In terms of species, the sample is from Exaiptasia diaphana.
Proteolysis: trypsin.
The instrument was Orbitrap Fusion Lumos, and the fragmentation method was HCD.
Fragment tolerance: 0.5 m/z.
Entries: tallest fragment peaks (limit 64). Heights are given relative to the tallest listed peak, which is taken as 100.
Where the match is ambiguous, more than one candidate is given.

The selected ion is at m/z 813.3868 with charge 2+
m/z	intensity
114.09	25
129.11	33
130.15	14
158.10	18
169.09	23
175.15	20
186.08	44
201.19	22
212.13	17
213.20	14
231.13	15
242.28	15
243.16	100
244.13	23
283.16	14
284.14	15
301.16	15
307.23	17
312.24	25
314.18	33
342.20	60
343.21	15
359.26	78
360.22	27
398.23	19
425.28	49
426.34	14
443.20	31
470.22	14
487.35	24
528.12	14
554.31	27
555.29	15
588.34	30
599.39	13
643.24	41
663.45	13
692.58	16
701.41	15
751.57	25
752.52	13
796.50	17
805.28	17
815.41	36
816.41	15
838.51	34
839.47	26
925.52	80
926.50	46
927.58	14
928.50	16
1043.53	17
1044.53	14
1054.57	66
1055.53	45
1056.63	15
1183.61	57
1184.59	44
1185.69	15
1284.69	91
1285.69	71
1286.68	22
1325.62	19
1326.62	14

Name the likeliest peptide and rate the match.
[Acetyl]-AEVTEESSYTKPSR
ID confidence: 99%

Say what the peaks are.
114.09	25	b1
129.11	33	unassigned
130.15	14	unassigned
158.10	18	y1-NH3
169.09	23	unassigned
175.15	20	y1
186.08	44	unassigned
201.19	22	unassigned
212.13	17	unassigned
213.20	14	unassigned
231.13	15	unassigned
242.28	15	unassigned
243.16	100	b2
244.13	23	unassigned
283.16	14	unassigned
284.14	15	unassigned
301.16	15	unassigned
307.23	17	unassigned
312.24	25	unassigned
314.18	33	a3
342.20	60	b3
343.21	15	unassigned
359.26	78	y3
360.22	27	y3+i
398.23	19	unassigned
425.28	49	b4-H2O
426.34	14	b4-H2O+i
443.20	31	b4
470.22	14	y4-NH3
487.35	24	y4
528.12	14	unassigned
554.31	27	b5-H2O
555.29	15	unassigned
588.34	30	y5
599.39	13	unassigned
643.24	41	y11(2+)
663.45	13	unassigned
692.58	16	y12(2+)
701.41	15	b6
751.57	25	y6
752.52	13	y6+i
796.50	17	unassigned
805.28	17	unassigned
815.41	36	unassigned
816.41	15	unassigned
838.51	34	y7
839.47	26	unassigned
925.52	80	y8
926.50	46	y8+i
927.58	14	unassigned
928.50	16	unassigned
1043.53	17	unassigned
1044.53	14	unassigned
1054.57	66	y9
1055.53	45	y9+i
1056.63	15	unassigned
1183.61	57	y10
1184.59	44	y10+i
1185.69	15	unassigned
1284.69	91	y11
1285.69	71	y11+i
1286.68	22	unassigned
1325.62	19	unassigned
1326.62	14	unassigned

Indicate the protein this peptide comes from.
PRKC apoptosis WT1 regulator protein (A0A913XDH6), residues 2 to 15.

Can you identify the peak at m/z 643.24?
The peak at m/z 643.24 belongs to y11(2+), i.e. the last 11 residues (TEESSYTKPSR), charge 2+.

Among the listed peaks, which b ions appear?
b1, b2, b3, b4 and b6.

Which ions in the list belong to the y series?
y1, y3, y4, y5, y6, y7, y8, y9, y10, y11 and y12.